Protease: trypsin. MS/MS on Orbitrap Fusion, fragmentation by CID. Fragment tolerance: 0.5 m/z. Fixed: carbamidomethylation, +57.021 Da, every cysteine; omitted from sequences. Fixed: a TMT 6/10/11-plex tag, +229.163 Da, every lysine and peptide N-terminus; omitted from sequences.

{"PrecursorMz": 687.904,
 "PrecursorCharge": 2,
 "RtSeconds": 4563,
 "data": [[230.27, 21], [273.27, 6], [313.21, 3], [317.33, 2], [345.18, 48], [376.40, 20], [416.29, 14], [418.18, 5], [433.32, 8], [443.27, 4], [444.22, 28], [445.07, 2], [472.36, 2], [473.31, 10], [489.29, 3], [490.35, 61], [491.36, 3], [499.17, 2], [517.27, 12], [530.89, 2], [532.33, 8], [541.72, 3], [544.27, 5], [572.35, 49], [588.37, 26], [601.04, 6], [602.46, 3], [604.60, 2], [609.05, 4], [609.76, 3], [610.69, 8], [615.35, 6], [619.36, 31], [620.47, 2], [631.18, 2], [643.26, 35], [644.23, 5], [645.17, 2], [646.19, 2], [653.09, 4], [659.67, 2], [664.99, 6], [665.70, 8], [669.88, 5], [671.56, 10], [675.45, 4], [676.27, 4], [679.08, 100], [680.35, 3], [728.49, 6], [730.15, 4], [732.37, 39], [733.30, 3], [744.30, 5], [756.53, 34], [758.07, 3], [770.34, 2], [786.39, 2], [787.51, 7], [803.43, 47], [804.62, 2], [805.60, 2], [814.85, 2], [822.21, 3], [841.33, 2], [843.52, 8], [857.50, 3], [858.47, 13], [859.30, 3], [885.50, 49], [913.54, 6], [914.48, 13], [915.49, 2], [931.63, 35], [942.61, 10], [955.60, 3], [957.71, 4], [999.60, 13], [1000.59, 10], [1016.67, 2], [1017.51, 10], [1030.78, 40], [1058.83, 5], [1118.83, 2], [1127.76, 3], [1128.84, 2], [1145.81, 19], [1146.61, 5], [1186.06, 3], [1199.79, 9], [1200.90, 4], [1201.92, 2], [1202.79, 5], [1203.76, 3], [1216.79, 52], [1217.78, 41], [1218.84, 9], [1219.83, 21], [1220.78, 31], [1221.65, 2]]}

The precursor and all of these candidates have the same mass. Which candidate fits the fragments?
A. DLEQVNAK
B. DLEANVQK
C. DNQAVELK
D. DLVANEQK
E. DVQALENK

DVQALENK (E). Looking at matched b and y ions, we get 5 for A, 4 for B, 5 for C, 4 for D and 14 for E.

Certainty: near certain, 99%
Peaks accounted for: 345.18 = b1, 376.40 = y1, 416.29 = a2, 444.22 = b2, 445.07 = b2 13C, 472.36 = y2-18, 473.31 = y2-17, 490.35 = y2, 491.36 = y2 13C, 544.27 = a3, 572.35 = b3, 619.36 = y3, 620.47 = y3 13C, 643.26 = b4, 644.23 = b4 13C, 679.08 = precursor-18^2, 728.49 = a5, 732.37 = y4, 733.30 = y4 13C, 756.53 = b5, 786.39 = y5-17, 803.43 = y5, 804.62 = y5 13C, 885.50 = b6, 913.54 = y6-18, 914.48 = y6-17, 915.49 = y6-17 13C, 931.63 = y6, 999.60 = b7, 1000.59 = b7 13C, 1030.78 = y7